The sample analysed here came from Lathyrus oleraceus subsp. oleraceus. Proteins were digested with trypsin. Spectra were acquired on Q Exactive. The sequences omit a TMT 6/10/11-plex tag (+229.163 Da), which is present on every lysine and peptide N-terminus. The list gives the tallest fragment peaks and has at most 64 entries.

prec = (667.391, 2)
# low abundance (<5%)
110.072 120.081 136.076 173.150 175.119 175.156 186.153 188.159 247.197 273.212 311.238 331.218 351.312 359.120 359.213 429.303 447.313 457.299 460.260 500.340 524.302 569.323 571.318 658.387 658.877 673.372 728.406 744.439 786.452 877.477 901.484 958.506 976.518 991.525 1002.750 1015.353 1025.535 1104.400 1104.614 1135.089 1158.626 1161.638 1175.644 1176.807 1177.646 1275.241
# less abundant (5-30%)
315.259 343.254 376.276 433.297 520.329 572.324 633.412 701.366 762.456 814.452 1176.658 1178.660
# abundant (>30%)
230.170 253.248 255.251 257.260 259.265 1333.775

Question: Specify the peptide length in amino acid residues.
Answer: It has 8 residues.

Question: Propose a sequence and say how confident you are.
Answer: LNDELSGK
P(correct): 0.99
Alternatives: -

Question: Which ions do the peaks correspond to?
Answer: {"tag ion": 230.170, "a1": 315.259, "b1": 343.254, "internal-NDE": 359.120, "y1": 376.276, "a2": 429.303, "y2": 433.297, "b2": 457.299, "y3": 520.329, "b3": 572.324, "y4": 633.412, "precursor-H2O 2+": 658.387, "precursor-NH3 2+": 658.877, "a4": 673.372, "b4": 701.366, "y5-H2O": 744.439, "y5": 762.456, "a5": 786.452, "b5": 814.452, "y6": 877.477, "b6": 901.484, "b7": 958.506, "y7": 991.525, "precursor": 1333.775}

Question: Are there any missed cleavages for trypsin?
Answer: No.

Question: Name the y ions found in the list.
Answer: y1, y2, y3, y4, y5, y6 and y7.

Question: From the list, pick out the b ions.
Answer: b1, b2, b3, b4, b5, b6 and b7.

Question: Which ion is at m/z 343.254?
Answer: m/z 343.254, ion b1, the first residue (L), charge 1+.